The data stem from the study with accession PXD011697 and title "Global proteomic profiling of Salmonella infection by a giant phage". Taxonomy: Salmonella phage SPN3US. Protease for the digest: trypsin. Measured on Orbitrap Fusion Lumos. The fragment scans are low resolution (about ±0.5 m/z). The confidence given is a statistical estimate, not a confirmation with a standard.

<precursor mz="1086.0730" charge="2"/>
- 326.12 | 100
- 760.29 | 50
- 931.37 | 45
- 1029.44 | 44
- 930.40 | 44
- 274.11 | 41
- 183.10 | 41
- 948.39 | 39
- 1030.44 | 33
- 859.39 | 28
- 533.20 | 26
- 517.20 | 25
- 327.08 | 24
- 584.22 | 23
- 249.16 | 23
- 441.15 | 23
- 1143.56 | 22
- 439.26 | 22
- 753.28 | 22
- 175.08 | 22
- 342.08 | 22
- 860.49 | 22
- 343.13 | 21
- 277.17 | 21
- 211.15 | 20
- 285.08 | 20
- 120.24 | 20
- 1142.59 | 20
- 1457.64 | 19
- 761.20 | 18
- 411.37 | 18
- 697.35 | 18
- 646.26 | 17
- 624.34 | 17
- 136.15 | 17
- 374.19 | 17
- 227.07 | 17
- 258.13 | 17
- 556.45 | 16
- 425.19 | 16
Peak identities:
  175.08 y1 +R
  274.11 y2 +V
  533.20 y5 +GSD
  646.26 y6 +L
  760.29 y7 +N
  859.39 y8 +V
  930.40 y9 +A
  1142.59 y11 +IV
  948.39 y18 2+
  277.17 b2 +EF
  374.19 b3 +P
  584.22 b5-H2O
  697.35 b6-H2O
  249.16 a2
  1029.44 b9 or y10
  761.20 y7 isotope
Candidates:
- EFPIDLGQEIVAVNLGSDVR	almost certain, 99%
Modified residues: none | Chemical formula: C96H155N25O32 | Precursor mass error: +2.0 ppm | Share of listed intensity explained: 42% | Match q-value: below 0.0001 | Protein: Uncharacterized protein (SPN3US_0103, G5DEJ6) | Location: 55-74 | Taxon: Salmonella phage | Observed mass: 2170.131 Da